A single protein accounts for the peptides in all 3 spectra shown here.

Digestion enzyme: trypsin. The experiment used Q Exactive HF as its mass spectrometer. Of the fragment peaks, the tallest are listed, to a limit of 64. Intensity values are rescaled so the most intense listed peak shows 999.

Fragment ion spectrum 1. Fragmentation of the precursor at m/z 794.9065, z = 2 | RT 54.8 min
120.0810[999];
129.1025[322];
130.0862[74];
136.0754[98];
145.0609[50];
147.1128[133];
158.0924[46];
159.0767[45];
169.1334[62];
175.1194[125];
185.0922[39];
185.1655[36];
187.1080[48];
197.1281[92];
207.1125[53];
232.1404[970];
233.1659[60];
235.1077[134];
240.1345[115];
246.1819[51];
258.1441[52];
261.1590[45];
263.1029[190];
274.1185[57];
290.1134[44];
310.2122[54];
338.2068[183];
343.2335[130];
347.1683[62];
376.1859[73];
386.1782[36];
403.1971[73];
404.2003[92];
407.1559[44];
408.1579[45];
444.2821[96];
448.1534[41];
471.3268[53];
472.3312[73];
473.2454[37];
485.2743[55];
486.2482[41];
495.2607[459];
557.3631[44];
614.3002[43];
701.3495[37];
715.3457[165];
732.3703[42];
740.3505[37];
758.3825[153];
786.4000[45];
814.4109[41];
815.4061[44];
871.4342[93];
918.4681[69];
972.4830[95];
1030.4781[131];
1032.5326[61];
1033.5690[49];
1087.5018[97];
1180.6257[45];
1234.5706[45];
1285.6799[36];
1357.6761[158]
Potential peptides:
* (-17.03)-QIIFDTGVTQRDGR (0.99)
Peak assignments: {"y1": 175.1194, "y2": 232.1404, "y3": 347.1683, "y6": 732.3703, "y9++": 495.2607, "b3": 338.2068, "b4": 485.2743, "b6": 701.3495, "b7": 758.3825, "b12": 1357.6761, "y1-NH3": 158.0924, "y4-NH3": 486.2482, "y5-NH3": 614.3002, "y6-NH3": 715.3457, "y7-NH3": 814.4109, "y8-NH3": 871.4342, "y9-NH3": 972.4830, "y10-NH3": 1087.5018, "y11-NH3": 1234.5706, "b2-H2O": 207.1125, "a2": 197.1281, "a3": 310.2122, "p-NH3++": 786.4000, "int(TG)": 159.0767, "int(IF-CO)": 233.1659, "int(FD-CO)": 235.1077, "int(TGV-H2O)": 240.1345, "int(TGV)": 258.1441, "int(IF)": 261.1590, "int(FD)": 263.1029, "int(IFD)": 376.1859, "imm(F)": 120.0810}

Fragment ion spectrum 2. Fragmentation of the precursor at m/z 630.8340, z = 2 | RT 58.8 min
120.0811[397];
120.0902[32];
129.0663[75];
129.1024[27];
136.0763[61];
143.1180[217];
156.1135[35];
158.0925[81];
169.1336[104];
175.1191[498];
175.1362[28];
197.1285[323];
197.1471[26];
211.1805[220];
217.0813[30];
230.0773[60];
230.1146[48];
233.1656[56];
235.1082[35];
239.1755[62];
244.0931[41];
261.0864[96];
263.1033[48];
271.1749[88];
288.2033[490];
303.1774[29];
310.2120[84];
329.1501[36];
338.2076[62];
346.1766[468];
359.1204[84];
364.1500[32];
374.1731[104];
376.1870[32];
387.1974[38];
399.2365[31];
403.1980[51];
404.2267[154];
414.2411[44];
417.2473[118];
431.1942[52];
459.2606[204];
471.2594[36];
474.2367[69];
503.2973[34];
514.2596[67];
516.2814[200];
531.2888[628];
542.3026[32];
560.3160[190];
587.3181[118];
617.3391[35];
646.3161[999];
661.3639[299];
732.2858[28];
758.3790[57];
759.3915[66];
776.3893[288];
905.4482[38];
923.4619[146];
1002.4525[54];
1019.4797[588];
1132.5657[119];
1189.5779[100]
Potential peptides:
* (-17.03)-QIIFDTGVTQR (0.99)
Peak assignments: {"y1": 175.1191, "y2": 303.1774, "y3": 404.2267, "y4": 503.2973, "y5": 560.3160, "y6": 661.3639, "y7": 776.3893, "y8": 923.4619, "b3": 338.2076, "b7": 758.3790, "y1-NH3": 158.0925, "y3-NH3": 387.1974, "y5-H2O": 542.3026, "y8-H2O": 905.4482, "a2": 197.1285, "a3": 310.2120, "int(FDT)": 364.1500, "int(IFD)": 376.1870, "imm(F)": 120.0811}

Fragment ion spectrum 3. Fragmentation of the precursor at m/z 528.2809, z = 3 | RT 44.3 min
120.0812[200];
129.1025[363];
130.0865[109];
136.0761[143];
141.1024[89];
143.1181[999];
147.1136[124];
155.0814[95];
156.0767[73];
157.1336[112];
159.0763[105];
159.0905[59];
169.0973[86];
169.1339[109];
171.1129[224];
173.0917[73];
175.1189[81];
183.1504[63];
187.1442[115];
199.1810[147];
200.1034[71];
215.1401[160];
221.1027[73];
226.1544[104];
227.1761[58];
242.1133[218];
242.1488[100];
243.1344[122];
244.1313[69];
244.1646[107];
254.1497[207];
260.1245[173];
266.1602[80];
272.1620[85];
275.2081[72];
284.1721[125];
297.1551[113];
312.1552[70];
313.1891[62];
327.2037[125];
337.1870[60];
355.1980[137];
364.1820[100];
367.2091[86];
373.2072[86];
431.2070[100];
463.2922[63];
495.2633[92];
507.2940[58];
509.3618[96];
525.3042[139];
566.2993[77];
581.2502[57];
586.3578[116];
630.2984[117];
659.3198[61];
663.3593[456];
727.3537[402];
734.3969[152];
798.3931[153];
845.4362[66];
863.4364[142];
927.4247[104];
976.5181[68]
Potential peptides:
* GLTGTLIEAPAQM(+15.99)HK (0.99)
Peak assignments: {"y1": 147.1136, "y2": 284.1721, "y3": 431.2070, "y5": 630.2984, "y6": 727.3537, "y6++": 364.1820, "y7": 798.3931, "y8": 927.4247, "b2": 171.1129, "b3": 272.1620, "y1-H2O": 129.1025, "y1-NH3": 130.0865, "y2-H2O": 266.1602, "y3-CH4SO": 367.2091, "y6-CH4SO": 663.3593, "y7-CH4SO": 734.3969, "y8-CH4SO": 863.4364, "y9-CH4SO": 976.5181, "b3-H2O": 254.1497, "b6-H2O": 525.3042, "a2": 143.1181, "a3": 244.1646, "int(TGT-H2O)": 242.1133, "int(TGT)": 260.1245, "int(PAQ)": 297.1551, "int(LTGT)": 373.2072, "int(PAQM(+15.99)H)": 581.2502}

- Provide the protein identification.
  Multicopper oxidase abr1 (abr1, Q4WZB4, Aspergillus fumigatus).

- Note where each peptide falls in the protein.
  QIIFDTGVTQR (347-357), QIIFDTGVTQRDGR (347-360), GLTGTLIEAPAQMHK (493-507).

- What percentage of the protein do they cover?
  29 of 664 residues (4%).